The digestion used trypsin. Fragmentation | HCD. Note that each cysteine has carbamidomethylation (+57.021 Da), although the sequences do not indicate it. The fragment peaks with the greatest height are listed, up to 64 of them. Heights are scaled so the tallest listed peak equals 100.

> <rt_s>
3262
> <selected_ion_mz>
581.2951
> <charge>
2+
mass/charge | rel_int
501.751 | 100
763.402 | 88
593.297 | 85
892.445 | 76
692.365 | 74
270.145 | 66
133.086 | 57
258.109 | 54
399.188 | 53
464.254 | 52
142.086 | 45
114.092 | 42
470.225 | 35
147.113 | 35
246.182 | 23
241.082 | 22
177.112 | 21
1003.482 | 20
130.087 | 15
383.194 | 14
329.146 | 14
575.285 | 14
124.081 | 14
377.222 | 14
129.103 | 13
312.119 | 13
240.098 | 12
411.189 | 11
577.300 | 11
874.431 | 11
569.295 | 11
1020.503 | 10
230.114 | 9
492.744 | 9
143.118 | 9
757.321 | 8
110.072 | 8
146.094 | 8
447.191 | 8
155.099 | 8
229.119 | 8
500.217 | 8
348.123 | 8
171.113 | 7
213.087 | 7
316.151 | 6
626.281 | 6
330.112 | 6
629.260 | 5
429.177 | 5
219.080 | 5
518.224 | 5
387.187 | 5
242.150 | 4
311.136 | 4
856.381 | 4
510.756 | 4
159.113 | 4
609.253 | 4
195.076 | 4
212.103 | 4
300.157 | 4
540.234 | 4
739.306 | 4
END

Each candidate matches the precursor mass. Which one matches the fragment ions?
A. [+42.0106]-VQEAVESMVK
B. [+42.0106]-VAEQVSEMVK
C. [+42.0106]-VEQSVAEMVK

Candidate A: [+42.0106]-VQEAVESMVK.

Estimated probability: 99%
Assigned peaks: 114.092 [a1] | 129.103 [y1-H2O] | 130.087 [y1-NH3] | 142.086 [b1] | 143.118 [internal-AV-CO] | 147.113 [y1] | 171.113 [internal-AV] | 219.080 [internal-SM] | 229.119 [internal-VE] | 230.114 [internal-QE-CO] | 240.098 [internal-QE-H2O] | 242.150 [a2] | 246.182 [y2] | 258.109 [internal-QE] | 270.145 [b2] | 300.157 [internal-EAV] | 311.136 [internal-QEA-H2O] | 316.151 [internal-VES] | 329.146 [internal-QEA] | 330.112 [internal-ESM-H2O] | 348.123 [internal-ESM] | 377.222 [y3] | 387.187 [internal-AVES] | 399.188 [b3] | 447.191 [internal-VESM] | 464.254 [y4] | 470.225 [b4] | 501.751 [y9-H2O^2+] | 510.756 [y9^2+] | 569.295 [b5] | 575.285 [y5-H2O] | 593.297 [y5] | 692.365 [y6] | 763.402 [y7] | 874.431 [y8-H2O] | 892.445 [y8] | 1003.482 [y9-NH3] | 1020.503 [y9]